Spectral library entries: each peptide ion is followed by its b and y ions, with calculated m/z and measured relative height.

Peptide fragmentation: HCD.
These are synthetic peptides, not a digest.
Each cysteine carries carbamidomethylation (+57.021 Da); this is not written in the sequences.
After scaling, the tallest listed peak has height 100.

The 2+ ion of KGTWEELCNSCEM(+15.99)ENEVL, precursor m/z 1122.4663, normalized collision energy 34
[
844.420   100 [b7],
731.336   76 [b6],
602.293   58 [b5],
1004.451   56 [b8],
473.251   37 [b4],
1118.494   35 [b9],
1205.526   34 [b10],
287.171   27 [b3],
603.266   27 [b10(2+)],
231.170   22 [y2],
1007.385   16 [b16(2+)],
132.102   15 [y1],
1365.556   13 [b11],
186.124   13 [b2],
747.803   12 [b12(2+)],
821.321   12 [b13(2+)]
]

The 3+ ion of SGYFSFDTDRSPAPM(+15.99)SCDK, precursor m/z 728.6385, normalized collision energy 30
[
308.124   100 [b3],
865.361   83 [y15(2+)],
938.896   41 [y16(2+)],
821.845   41 [y14(2+)],
753.291   38 [y6],
748.311   32 [y13(2+)],
147.113   29 [y1],
689.293   25 [b6],
690.798   20 [y12(2+)],
716.312   16 [b13(2+)],
509.202   16 [y4],
377.149   15 [y6(2+)],
262.140   12 [y2],
145.061   11 [b2],
455.193   10 [b4],
921.380   10 [y8],
422.170   8 [y3],
542.225   7 [b5],
582.760   6 [y10(2+)],
824.328   6 [y7]
]

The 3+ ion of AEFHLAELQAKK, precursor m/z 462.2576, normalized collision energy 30
[
592.843   100 [y10(2+)],
519.309   89 [y9(2+)],
798.378   67 [b7],
900.551   61 [y8],
787.467   60 [y7],
201.087   57 [b2],
657.364   46 [y11(2+)],
598.298   45 [b5],
474.303   45 [y4],
346.245   44 [y3],
669.336   33 [b6],
587.388   33 [y5],
147.113   29 [y1],
716.430   27 [y6],
485.214   25 [b4],
275.208   22 [y2],
294.197   22 [y5(2+)],
911.462   15 [b8],
450.779   11 [y8(2+)],
399.693   8 [b7(2+)],
394.237   7 [y7(2+)],
1039.521   5 [b9],
335.171   4 [b6(2+)],
1037.610   4 [y9],
237.655   3 [y4(2+)],
299.653   3 [b5(2+)],
358.719   1 [y6(2+)],
1110.558   1 [b10],
243.111   1 [b4(2+)],
348.155   1 [b3]
]

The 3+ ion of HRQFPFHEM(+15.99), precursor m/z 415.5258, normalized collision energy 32
[
813.415   100 [b6],
166.053   51 [y1],
407.211   49 [b6(2+)],
569.294   47 [b4],
475.741   46 [b7(2+)],
333.677   41 [b5(2+)],
211.617   34 [b3(2+)],
676.276   31 [y5],
285.151   31 [b4(2+)],
294.167   28 [b2],
432.155   26 [y3],
422.226   22 [b3],
579.223   12 [y4],
540.262   11 [b8(2+)],
147.587   10 [b2(2+)],
338.642   8 [y5(2+)],
295.096   7 [y2],
554.256   5 [y8(2+)],
666.347   4 [b5],
823.344   3 [y6]
]